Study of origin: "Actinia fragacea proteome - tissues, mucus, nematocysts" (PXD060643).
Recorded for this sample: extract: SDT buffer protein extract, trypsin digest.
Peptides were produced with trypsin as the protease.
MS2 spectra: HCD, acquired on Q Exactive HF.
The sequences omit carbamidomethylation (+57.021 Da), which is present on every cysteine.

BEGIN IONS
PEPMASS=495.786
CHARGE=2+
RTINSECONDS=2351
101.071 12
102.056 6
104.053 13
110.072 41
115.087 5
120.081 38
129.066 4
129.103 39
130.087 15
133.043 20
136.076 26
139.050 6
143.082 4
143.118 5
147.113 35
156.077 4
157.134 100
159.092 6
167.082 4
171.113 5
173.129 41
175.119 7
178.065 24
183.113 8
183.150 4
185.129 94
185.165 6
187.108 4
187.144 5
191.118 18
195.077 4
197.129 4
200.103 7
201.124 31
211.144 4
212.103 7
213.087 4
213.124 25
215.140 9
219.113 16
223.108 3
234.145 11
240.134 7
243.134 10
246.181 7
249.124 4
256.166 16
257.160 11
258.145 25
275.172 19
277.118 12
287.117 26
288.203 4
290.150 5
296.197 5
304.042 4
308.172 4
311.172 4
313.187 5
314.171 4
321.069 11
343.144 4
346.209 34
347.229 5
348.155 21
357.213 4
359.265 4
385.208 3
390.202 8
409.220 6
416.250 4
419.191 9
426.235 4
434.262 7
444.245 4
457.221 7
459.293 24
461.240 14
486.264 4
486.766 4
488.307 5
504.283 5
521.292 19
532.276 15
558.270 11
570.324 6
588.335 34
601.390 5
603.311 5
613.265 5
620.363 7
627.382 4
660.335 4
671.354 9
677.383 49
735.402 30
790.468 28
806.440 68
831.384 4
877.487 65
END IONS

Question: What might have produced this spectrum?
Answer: LAAFELAQK (confidence 99%)

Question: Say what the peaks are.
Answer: {"101.07": "Q immonium", "102.06": "E immonium", "115.09": "internal-AA-28", "120.08": "F immonium", "129.10": "y1-18", "130.09": "y1-17", "143.08": "internal-AA", "147.11": "y1", "157.13": "a2", "185.13": "b2", "191.12": "internal-AF-28", "200.10": "internal-AQ", "215.14": "internal-EL-28", "219.11": "internal-AF", "243.13": "internal-EL", "249.12": "internal-FE-28", "256.17": "b3", "257.16": "y2-18", "258.15": "y2-17", "275.17": "y2", "277.12": "internal-FE", "290.15": "internal-AAF", "313.19": "internal-LAQ", "314.17": "internal-ELA", "346.21": "y3", "348.16": "internal-AFE", "390.20": "internal-FEL", "419.19": "internal-AAFE", "459.29": "y4", "461.24": "internal-AFEL", "504.28": "a5", "532.28": "b5", "570.32": "y5-18", "588.34": "y5", "735.40": "y6", "806.44": "y7"}

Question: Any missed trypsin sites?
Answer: Missed sites: 0.